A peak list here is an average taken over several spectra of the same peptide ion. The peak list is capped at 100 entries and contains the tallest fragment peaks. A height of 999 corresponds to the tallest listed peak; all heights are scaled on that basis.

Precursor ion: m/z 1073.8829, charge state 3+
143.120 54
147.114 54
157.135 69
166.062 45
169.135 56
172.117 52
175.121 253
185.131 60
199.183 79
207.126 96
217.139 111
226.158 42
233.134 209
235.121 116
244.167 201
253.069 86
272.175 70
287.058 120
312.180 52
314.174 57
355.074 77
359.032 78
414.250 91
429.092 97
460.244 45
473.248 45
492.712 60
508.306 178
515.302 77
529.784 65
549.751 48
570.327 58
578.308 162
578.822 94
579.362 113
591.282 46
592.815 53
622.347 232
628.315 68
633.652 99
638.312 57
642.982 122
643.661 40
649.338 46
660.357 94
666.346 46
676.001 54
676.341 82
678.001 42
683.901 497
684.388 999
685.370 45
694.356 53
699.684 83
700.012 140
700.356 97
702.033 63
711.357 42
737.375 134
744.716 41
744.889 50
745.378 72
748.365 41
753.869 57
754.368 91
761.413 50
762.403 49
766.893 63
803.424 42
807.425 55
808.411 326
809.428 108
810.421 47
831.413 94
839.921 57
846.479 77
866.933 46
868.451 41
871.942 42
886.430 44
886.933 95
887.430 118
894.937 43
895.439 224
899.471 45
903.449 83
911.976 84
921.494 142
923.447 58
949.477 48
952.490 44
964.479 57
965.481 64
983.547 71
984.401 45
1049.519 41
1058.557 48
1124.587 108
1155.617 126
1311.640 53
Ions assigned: 175.12 -> y1; 312.18 -> y2; 508.31 -> y4; 622.35 -> y5; 737.38 -> y6; 808.41 -> y7; 921.49 -> y8; 1058.56 -> y9; 529.78 -> y9^2+; 1155.62 -> y10; 578.31 -> y10^2+; 744.89 -> y13^2+; 414.25 -> b4; 515.30 -> b5; 745.38 -> y13^2+ 13C; 809.43 -> y7 13C; 810.42 -> y7 13C2
Likeliest peptide: RGSLTC(cam)NLTIHGVQGHVAYPHLADNPVHR, 0.90
Modified residues: carbamidomethylation on C6 | Calculated mass: 3218.6268 Da | Explained intensity: 23% | Protein: Succinyl-diaminopimelate desuccinylase (dapE, P0AED7) | Location: 178-206 | Taxon: Escherichia coli | Order taken from the database: R1-L4, C6-H16, V17-Y19, P26-V27

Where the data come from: Sample organism: Escherichia coli. Which fragmentation method? HCD.